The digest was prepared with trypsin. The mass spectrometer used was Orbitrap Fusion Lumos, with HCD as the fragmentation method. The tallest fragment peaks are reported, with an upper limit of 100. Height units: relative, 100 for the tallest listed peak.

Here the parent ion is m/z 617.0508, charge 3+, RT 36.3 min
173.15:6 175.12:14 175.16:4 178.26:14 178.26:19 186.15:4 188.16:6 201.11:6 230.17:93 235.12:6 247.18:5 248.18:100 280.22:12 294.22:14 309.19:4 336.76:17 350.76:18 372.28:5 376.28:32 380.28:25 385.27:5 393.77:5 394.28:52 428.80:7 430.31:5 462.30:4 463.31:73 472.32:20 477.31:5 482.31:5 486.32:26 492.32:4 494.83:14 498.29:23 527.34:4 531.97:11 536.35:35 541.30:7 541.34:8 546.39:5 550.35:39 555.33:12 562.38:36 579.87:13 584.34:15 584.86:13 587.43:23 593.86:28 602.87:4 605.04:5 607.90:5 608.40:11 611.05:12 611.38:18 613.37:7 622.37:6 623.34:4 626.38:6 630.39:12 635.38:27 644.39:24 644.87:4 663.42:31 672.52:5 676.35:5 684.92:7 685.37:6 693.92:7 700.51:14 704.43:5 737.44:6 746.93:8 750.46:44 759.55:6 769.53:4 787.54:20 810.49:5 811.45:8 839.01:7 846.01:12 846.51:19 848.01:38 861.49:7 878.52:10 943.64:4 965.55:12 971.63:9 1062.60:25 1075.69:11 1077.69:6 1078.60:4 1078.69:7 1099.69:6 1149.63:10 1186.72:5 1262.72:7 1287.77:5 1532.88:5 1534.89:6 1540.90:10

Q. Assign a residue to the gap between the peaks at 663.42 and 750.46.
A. A difference of 87.04 is observed; it matches serine (S), residue mass 87.03.

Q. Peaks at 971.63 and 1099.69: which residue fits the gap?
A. Peak-to-peak difference 128.06; matches glutamine (Q), residue mass 128.06.

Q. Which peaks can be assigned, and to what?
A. whole tag 230.17 | b1++ 294.22 | b2++ 350.76 | y1 376.28 | b3-H2O++ 385.27 | b3++ 394.28 | y2 463.31 | b5-H2O++ 477.31 | b5++ 486.32 | b6-H2O++ 541.34 | b6++ 550.35 | y3 562.38 | b7-H2O++ 584.86 | b1 587.43 | b7++ 593.86 | prec-H2O+++ 611.05 | prec-NH3+++ 611.38 | b8-H2O++ 635.38 | b8++ 644.39 | y4 663.42 | a2 672.52 | b9-H2O++ 684.92 | b9++ 693.92 | b2 700.51 | b10++ 737.44 | y5 750.46 | a3 759.55 | b3-H2O 769.53 | b3 787.54 | y6-NH3 861.49 | y6 878.52 | a5 943.64 | y7 965.55 | b5 971.63 | y8 1062.60 | b6 1099.69 | y9 1149.63 | b7 1186.72 | y10 1262.72 | b8 1287.77

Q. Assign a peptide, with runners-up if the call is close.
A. (tmt)-K(tmt)LSPSQSTVSK(tmt)
ID confidence: 99%

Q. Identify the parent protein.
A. ATP-dependent RNA helicase (Ddx24, A0A8C2LMX8), residues 201 to 211.

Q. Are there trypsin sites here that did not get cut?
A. The sequence shows 1: after K1.

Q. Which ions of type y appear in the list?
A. y1, y2, y3, y4, y5, y6, y7, y8, y9 and y10.

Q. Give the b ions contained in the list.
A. b1, b2, b3, b5, b6, b7, b8, b9 and b10.